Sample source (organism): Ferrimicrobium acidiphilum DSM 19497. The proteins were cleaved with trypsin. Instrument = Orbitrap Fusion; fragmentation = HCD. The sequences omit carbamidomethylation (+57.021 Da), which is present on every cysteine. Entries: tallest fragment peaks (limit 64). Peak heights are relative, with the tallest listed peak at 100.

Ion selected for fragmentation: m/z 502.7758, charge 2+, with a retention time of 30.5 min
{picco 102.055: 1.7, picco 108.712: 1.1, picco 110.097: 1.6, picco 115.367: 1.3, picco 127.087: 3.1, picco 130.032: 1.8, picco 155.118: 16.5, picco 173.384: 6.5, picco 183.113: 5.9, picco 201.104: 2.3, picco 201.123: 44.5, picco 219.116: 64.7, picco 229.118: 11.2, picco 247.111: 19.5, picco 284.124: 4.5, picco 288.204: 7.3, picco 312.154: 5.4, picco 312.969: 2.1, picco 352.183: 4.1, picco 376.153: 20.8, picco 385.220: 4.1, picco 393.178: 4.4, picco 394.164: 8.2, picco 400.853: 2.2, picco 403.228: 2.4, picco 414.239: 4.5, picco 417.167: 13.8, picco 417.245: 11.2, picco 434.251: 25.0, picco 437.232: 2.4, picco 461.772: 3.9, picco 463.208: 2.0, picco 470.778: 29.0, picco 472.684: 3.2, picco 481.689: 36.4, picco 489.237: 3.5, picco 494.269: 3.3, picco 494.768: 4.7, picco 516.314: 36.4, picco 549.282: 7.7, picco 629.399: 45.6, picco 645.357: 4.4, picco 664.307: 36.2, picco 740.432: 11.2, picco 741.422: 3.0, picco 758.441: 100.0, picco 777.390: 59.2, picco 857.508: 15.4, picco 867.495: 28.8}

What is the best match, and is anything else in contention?
M[Oxidation]VEIVERL
Reliability: 0.99

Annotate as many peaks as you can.
288.204	y(2)
417.245	y(3)
516.314	y(4)
629.399	y(5)
758.441	y(6)
857.508	y(7)
247.111	b(2)
376.153	b(3)
489.237	b(4)
437.232	b(7)(2+)
740.432	y(6)-H2O
183.113	b(2)-CH4SO
312.154	b(3)-CH4SO
219.116	a(2)
470.778	precursor-CH4SO(2+)
201.123	int VE-CO
229.118	int VE
385.220	int VER
102.055	imm(E)

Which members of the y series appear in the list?
y2, y3, y4, y5, y6 and y7.

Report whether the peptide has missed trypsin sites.
The peptide has 1, after R7.

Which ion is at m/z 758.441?
The identity of the m/z 758.441 peak is y(6): the last 6 residues (EIVERL), charge 1+.